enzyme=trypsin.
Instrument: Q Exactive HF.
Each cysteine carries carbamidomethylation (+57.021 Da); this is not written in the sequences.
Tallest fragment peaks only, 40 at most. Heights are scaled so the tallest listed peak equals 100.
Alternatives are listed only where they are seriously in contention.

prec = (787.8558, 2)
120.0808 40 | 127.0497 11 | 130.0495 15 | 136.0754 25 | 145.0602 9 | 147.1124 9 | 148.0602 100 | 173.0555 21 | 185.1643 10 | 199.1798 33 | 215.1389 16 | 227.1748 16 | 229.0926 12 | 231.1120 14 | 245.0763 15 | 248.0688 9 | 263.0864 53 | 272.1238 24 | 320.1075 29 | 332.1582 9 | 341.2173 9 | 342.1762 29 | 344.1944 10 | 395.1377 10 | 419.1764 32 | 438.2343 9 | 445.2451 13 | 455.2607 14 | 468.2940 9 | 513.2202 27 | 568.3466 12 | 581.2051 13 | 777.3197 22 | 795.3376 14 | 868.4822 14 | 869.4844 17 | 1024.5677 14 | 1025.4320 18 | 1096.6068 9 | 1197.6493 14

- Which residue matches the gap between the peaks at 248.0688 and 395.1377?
  With a residue mass of 147.0684, phenylalanine (F) matches the gap of 147.0689.

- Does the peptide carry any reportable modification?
  No.

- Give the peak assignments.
  148.0602 y_1, 263.0864 y_2, 320.1075 y_3, 419.1764 y_4, 248.0688 b_2, 395.1377 b_3, 581.2051 b_5, 795.3376 b_7, 130.0495 y_1-H2O, 245.0763 y_2-H2O, 777.3197 b_7-H2O, 1025.4320 b_9-H2O, 145.0602 internal-GD-CO, 173.0555 internal-GD, 215.1389 internal-LT, 272.1238 internal-VGD, 120.0808 F immonium

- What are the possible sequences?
  CSFGELTFTLVGDE
Reliability: secure
Likely also present: LINNLLIGFYTAGVSEALHLAK (3+), giving 147.1124 y_1, 227.1748 b_2, 341.2173 b_3, 455.2607 b_4, 468.2940 y_4, 568.3466 b_5, 868.4822 y_8